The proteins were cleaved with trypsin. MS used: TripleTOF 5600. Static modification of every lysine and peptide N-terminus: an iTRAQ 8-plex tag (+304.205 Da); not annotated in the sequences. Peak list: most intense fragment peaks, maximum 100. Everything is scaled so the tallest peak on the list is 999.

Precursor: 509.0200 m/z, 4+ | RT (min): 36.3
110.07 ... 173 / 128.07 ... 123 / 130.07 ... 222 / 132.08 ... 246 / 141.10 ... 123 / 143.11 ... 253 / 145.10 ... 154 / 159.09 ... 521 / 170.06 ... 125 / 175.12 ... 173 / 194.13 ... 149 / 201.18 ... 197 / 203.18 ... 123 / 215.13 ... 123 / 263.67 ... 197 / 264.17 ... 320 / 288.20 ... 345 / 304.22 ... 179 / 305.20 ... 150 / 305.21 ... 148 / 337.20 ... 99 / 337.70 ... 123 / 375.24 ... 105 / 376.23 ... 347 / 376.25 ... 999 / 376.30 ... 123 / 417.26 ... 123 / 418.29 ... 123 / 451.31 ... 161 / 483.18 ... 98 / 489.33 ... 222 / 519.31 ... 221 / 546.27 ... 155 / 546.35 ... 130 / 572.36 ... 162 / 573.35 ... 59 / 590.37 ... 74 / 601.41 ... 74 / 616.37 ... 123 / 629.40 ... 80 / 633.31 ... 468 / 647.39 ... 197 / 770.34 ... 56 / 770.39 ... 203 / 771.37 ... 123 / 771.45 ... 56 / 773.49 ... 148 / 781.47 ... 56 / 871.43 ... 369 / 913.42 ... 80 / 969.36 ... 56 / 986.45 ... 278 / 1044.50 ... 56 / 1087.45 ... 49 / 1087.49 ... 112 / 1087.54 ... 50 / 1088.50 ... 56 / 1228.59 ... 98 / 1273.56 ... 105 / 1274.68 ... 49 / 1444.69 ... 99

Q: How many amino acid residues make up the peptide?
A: Length: 15 residues.

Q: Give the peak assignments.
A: 175.12 y1, 288.20 y2, 417.26 y3, 546.27 y4, 633.31 y5, 770.39 y6, 871.43 y7, 986.45 y8, 1087.49 y9, 1273.56 y10, 376.25 b1, 489.33 b2, 590.37 b3, 647.39 b4, 572.36 b3-H2O, 629.40 b4-H2O, 483.18 int HSEE, 110.07 immonium H, 159.09 immonium W, 305.21 intact tag, 573.35 b3-H2O M+1, 1088.50 y9 M+1

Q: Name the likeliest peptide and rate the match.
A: ALTGIWTDTHSEELR
Confidence: near certain
Could also be: none

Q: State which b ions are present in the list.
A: b1, b2, b3 and b4.